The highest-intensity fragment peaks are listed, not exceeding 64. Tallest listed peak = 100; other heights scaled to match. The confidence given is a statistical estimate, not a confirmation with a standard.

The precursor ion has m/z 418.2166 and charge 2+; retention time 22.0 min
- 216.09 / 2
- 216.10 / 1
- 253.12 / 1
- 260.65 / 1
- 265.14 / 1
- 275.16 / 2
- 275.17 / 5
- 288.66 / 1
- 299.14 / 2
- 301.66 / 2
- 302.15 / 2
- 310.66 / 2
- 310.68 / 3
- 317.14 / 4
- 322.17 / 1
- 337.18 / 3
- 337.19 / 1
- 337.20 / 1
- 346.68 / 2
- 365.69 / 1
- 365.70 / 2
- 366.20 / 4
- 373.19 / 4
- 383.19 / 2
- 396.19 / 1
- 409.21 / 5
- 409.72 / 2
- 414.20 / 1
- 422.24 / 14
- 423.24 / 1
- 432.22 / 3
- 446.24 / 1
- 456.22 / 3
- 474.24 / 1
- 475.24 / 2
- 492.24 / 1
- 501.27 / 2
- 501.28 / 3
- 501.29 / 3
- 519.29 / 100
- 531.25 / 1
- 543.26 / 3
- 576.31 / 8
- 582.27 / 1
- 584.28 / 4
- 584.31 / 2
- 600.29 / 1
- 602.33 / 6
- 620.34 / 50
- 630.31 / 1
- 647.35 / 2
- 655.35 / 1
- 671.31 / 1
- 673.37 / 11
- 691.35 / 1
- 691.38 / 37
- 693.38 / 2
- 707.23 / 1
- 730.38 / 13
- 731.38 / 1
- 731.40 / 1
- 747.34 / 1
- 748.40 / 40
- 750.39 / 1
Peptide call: SGATPFGAK
Reliability: secure, 99%
Calculated monoisotopic mass: 834.4236 Da
Error: -5.9 ppm
Intensity explained: 81%
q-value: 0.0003
Protein: Pyruvate synthase subunit PorB (NEF87_002288, A0ABY6HR71)
Organism: Candidatus Lokiarchaeum
Neutral mass: 834.419 Da
Residues whose order the peaks leave open: G7-K9
Matched peaks: 519.29 y5, 620.34 y6, 748.40 y8, 691.38 y7, 422.24 y4, 730.38 y8-H2O, 673.37 y7-H2O, 602.33 y6-H2O, 409.21 precursor-H2O++, 275.17 y3, 373.19 internal PFGA, 317.14 b4, 366.20 y8-NH3++, 310.68 y6++, 543.26 b6-H2O, 365.70 y8-H2O++, 299.14 b4-H2O, 302.15 internal PFG, 731.38 y8-NH3, 671.31 b8-H2O, 396.19 b5-H2O, 414.20 b5, 337.19 y7-H2O++, 216.10 b3

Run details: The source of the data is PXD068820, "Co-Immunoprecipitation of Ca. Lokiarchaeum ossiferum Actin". Organism: Candidatus Lokiarchaeum ossiferum. Conditions of this sample: material: formaldehyde-crosslinked cell lysate; treatment: IgG beads (control); extract: immunoprecipitation, on-bead digest. Cleavage enzyme: trypsin. The measurements were made on timsTOF HT.